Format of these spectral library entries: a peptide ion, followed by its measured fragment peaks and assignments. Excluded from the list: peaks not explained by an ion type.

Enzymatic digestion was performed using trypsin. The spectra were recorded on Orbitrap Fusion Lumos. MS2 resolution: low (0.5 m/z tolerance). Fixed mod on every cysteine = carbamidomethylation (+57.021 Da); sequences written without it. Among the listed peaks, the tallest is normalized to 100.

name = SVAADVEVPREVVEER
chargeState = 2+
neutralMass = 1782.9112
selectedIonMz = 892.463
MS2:
175.18(13) = y1
258.18(9) = b3
304.27(27) = y2
426.23(6) = b5-18
444.34(6) = b5
507.38(9) = y8^2
557.01(28) = y9^2
621.43(5) = y10^2
631.41(7) = y5
654.35(5) = b7-18
671.18(100) = y11^2
728.36(9) = y12^2
760.45(6) = y6
771.47(5) = b8
799.40(8) = y14^2
883.72(23) = prec-18^2
996.60(41) = y8-17 or a10
1013.51(9) = y8
1024.65(7) = b10
1095.62(15) = y9-17
1125.61(5) = a11
1153.69(8) = b11
1224.72(23) = y10-17 or a12
1323.78(14) = y11-17 or a13
1351.79(7) = b13
1438.84(12) = y12-17
1452.85(11) = a14
1480.83(65) = b14
1509.87(7) = y13-17
1580.90(13) = y14-17
1609.85(35) = b15
Assignment confidence: firm